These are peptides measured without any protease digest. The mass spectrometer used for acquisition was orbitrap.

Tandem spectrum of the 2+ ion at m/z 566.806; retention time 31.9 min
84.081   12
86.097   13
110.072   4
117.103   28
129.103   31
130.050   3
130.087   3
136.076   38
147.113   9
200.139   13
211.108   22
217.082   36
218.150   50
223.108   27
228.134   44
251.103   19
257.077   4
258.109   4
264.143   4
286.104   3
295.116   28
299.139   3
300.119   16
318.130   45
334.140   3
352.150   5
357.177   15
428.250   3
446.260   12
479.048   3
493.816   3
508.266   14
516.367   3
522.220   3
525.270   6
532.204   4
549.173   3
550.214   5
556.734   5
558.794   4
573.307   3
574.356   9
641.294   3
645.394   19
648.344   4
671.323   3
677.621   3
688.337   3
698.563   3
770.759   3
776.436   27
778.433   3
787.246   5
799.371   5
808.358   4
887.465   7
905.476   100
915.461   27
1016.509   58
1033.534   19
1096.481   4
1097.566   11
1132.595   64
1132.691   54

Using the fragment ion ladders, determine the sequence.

The precursor, m/z 566.806 with charge state 2+, has neutral mass 1131.597 Da.

y series from the C-terminal end, starting value H2O + H+ (19.018):
y1 147.113: +128.095 = K
y2 218.150: +71.037 = A
y4 446.260: +228.110 = a gap consistent with D + L/I, or E + V, or M + P
y5 574.356: +128.096 = K
y6 645.394: +71.038 = A
y7 776.436: +131.042 = M
y8 905.476: +129.040 = E
y9 1033.534: +128.058 = Q
Gap from the last y ion to MH+: 99.07 = V

We read the b series from the N-terminus, starting from a proton (1.007):
b2 228.134: +227.127 = a gap consistent with A + R, or L/I + N, or Q + V
b3 357.177: +129.043 = E
b? 915.461: +558.284 = residues not identified by this step
MH+ - H2O - last b ion: 199.13 = a gap consistent with A + K

These singly charged ions give only part of the sequence: VQEMAK[228.110 Da]AK.

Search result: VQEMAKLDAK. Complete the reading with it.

228.110: LD, 228.111 by calculation
The whole peptide comes to 1131.596 Da, against 1131.597 measured.

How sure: 0.99
Peak annotations:
| m/z | ion |
|---|---|
| 84.081 | imm K-NH3 |
| 86.097 | imm L/I |
| 129.103 | y1-H2O |
| 130.087 | y1-NH3 |
| 147.113 | y1 |
| 200.139 | a2 |
| 211.108 | b2-NH3 |
| 218.150 | y2 |
| 228.134 | b2 |
| 258.109 | QE internal |
| 357.177 | b3 |
| 428.250 | y4-H2O |
| 446.260 | y4 |
| 508.266 | y9-H2O 2+ |
| 574.356 | y5 |
| 645.394 | y6 |
| 776.436 | y7 |
| 887.465 | y8-H2O |
| 905.476 | y8 |
| 915.461 | b8 |
| 1016.509 | y9-NH3 |
| 1033.534 | y9 |